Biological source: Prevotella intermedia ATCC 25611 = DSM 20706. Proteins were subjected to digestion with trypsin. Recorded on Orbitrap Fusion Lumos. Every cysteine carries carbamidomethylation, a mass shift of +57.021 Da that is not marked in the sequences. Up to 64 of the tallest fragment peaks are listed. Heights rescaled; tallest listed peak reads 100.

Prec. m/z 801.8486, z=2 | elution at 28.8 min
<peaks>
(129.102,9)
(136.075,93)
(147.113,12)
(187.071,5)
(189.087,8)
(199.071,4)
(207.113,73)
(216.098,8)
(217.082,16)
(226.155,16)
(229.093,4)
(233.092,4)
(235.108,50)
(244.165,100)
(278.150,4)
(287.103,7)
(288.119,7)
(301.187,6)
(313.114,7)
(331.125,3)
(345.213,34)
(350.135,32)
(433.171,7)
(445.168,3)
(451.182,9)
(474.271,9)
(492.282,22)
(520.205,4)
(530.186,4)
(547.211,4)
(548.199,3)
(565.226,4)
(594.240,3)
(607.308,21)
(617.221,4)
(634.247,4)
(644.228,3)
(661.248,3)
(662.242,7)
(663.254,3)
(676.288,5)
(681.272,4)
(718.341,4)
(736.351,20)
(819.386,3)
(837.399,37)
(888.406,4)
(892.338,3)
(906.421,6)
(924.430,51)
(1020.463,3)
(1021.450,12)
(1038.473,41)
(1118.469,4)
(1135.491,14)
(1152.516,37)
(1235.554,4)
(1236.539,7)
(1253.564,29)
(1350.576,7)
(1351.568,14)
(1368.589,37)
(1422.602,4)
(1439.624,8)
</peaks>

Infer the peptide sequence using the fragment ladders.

The precursor ion (m/z 801.8486, charge 2+) has a neutral mass of 1601.683 Da.

y series (read from the C-terminus; start 19.018, water plus a proton):
y1 147.113: +128.095 = K
y2 244.165: +97.052 = P
y3 345.213: +101.048 = T
y4 492.282: +147.069 = F
y5 607.308: +115.026 = D
y6 736.351: +129.043 = E
y7 837.399: +101.048 = T
y8 924.430: +87.031 = S
y9 1038.473: +114.043 = N
y10 1152.516: +114.043 = N
y11 1253.564: +101.048 = T
y12 1368.589: +115.025 = D
y13 1439.624: +71.035 = A
Beyond the last y ion, up to the whole peptide (MH+): 163.07 = Y

Stepping through the b ions from the N-terminus, beginning from a proton (1.007):
b2 235.108: +234.101 = possibly A + Y, or F + S, or H + P
b3 350.135: +115.027 = D
b4 451.182: +101.047 = T
b5 565.226: +114.044 = N

Peptide matched to the spectrum: YADTNNSTEDFTPK, computed mass 1601.685 Da.

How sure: confident, 99%
Fragment annotation: y1-H2O 129.102; imm(Y) 136.075; y1 147.113; internal-AD 187.071; internal-ST 189.087; internal-DT-H2O 199.071; a2 207.113; internal-TN 216.098; internal-DT 217.082; y2-H2O 226.155; internal-NN 229.093; b2 235.108; y2 244.165; internal-ADT 288.119; internal-DTN-H2O 313.114; internal-DTN 331.125; y3 345.213; b3 350.135; b4-H2O 433.171; internal-DTNN 445.168; b4 451.182; y4-H2O 474.271; y4 492.282; b5-H2O 547.211; b5-NH3 548.199; b5 565.226; y5 607.308; b6-NH3 662.242; y12-NH3++ 676.288; y6-H2O 718.341; y6 736.351; y7-H2O 819.386; y7 837.399; y8-H2O 906.421; y8 924.430; y9-H2O 1020.463; y9-NH3 1021.450; y9 1038.473; y10-NH3 1135.491; y10 1152.516; y11-H2O 1235.554; y11-NH3 1236.539; y11 1253.564; y12-H2O 1350.576; y12-NH3 1351.568; y12 1368.589; y13-NH3 1422.602; y13 1439.624